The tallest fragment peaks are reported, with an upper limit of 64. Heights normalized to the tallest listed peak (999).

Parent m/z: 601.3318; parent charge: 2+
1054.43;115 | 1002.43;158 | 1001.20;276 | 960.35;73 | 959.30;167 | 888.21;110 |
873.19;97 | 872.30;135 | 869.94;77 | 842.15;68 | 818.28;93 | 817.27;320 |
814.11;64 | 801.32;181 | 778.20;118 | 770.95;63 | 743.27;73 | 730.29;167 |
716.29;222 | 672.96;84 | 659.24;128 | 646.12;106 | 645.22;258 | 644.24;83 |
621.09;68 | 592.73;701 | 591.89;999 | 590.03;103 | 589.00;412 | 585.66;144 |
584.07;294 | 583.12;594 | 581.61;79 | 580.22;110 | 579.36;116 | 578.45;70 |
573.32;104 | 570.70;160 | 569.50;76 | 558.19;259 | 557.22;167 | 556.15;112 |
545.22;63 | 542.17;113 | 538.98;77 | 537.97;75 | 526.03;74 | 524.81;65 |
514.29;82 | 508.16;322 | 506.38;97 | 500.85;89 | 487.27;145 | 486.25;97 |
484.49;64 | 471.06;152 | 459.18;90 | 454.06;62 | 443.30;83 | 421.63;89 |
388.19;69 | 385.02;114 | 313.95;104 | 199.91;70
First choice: LEAATASGINVR, 0.99
Mods: none
Share of listed intensity explained: 31%
Bonds covered: 7 of 11
Precursor neutral mass: 1200.649 Da
Annotated peaks:
- parent-H2O++, 591.89
- y8+, 817.27
- y5+, 558.19
- y6+, 645.22
- y7+, 716.29
- b6+, 557.22
- y10+, 959.30
- b4+, 385.02
- y6+ M+1, 646.12
- b3+, 313.95
- b5+, 486.25
- y8+ M+1, 818.28
- b7+, 644.24
- y10+ M+1, 960.35
- y3+, 388.19

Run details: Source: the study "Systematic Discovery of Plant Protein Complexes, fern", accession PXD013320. Species of origin: Ceratopteris richardii. Cleaved with trypsin. The mass spectrometer was Orbitrap Fusion. Fragments were measured at unit resolution, so match them within 0.5 m/z.